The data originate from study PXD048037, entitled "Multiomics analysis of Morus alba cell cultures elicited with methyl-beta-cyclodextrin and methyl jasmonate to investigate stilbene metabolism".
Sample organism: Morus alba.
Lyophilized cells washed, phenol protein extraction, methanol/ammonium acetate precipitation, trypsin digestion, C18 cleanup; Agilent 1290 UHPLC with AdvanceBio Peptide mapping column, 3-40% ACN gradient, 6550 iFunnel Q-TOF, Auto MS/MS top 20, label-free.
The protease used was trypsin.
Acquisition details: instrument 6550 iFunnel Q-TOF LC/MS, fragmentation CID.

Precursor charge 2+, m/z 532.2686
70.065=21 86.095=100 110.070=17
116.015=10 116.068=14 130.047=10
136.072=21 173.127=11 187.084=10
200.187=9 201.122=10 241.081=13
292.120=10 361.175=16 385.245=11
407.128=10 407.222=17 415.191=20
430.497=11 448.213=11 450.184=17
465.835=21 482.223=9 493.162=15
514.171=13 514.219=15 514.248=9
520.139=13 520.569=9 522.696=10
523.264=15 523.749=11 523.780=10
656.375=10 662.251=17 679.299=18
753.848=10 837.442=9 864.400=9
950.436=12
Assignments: 450.184 = y3, 679.299 = y5, 950.436 = y8, 201.122 = b2, 385.245 = b4, 662.251 = y5-NH3, 173.127 = a2, 523.264 = prec-H2O 2+, 523.749 = prec-NH3 2+, 86.095 = imm. L/I, 110.070 = imm. H
First choice: LSLAQTMYH, high
Elemental formula: C47H74N12O14S; Theoretical neutral mass: 1062.5168 Da; Error: +5.5 ppm; Explained intensity: 40%; Backbone bonds with an ion: 4 of 8; Observed mass: 1062.523 Da; Specificity: one end was not made by the enzyme